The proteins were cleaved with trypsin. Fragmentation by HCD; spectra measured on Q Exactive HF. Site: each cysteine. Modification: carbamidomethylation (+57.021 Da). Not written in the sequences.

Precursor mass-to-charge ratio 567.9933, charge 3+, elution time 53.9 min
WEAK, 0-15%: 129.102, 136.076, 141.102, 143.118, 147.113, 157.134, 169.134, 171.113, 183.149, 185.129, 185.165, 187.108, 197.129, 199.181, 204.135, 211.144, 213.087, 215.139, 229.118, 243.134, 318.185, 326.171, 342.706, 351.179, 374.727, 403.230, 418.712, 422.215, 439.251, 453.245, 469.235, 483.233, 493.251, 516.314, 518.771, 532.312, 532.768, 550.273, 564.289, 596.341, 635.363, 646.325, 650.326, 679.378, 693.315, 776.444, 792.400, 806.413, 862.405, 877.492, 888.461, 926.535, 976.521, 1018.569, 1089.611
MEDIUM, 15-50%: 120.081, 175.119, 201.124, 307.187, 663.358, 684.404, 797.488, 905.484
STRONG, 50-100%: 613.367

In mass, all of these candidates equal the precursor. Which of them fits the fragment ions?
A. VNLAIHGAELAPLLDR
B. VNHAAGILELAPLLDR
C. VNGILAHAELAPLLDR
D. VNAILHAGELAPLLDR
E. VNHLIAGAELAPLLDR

Choice B, VNHAAGILELAPLLDR.

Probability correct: 99%
Fragment assignments: 175.119 is y1 +R, 403.230 is y3 +LD, 516.314 is y4 +L, 613.367 is y5 +P, 307.187 is y5++, 684.404 is y6 +A, 342.706 is y6++, 797.488 is y7 +L, 926.535 is y8 +E, 351.179 is b3 +VNH, 422.215 is b4 +A, 493.251 is b5 +A, 550.273 is b6 +G, 663.358 is b7 +I, 776.444 is b8 +L, 905.484 is b9 +E, 453.245 is b9++, 1018.569 is b10 +L, 1089.611 is b11 +A, 596.341 is y5-NH3, 646.325 is b7-NH3, 888.461 is b9-NH3, 635.363 is a7, 877.492 is a9, 143.118 is internal-GI-CO, 157.134 is internal-LA-CO, 171.113 is internal-GI, 183.149 is internal-PL-CO, 185.129 is internal-LA, 201.124 is internal-LD-CO, 211.144 is internal-PL, 215.139 is internal-LE-CO, 229.118 is internal-LD, 243.134 is internal-LE